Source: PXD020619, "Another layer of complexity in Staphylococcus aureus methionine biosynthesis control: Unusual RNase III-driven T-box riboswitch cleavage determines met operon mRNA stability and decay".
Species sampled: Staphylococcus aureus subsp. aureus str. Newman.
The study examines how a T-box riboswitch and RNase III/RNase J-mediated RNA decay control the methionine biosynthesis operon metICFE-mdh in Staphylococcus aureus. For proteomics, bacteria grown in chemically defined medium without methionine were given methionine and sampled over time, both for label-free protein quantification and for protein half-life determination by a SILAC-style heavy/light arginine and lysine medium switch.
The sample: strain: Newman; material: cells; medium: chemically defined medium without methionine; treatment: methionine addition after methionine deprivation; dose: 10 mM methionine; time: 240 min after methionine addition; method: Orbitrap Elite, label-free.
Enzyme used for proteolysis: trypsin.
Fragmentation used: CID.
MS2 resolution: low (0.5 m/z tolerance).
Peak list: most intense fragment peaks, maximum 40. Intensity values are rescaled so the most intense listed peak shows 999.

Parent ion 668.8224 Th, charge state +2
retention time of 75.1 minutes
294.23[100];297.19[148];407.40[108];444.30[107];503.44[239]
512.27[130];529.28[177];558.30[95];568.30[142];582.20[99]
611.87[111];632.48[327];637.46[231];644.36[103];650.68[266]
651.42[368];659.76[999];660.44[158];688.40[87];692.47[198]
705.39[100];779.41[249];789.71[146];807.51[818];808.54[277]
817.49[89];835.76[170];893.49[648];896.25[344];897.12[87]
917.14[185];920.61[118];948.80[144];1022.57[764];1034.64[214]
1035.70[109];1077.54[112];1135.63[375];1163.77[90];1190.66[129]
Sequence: [+57.0215]-GSIENFENELK, probability 0.75
Observed mass: 1335.630 Da
Fragment assignments:
659.76 precursor-H2O^2
1022.57 y8
893.49 y7
1135.63 y9
632.48 y5
779.41 y6
503.44 y4
297.19 b3-H2O
568.30 y9^2
1190.66 b10
1077.54 b9
611.87 y10^2
444.30 b4
705.39 b6
558.30 b5
817.49 b7-NH3
688.40 b6-NH3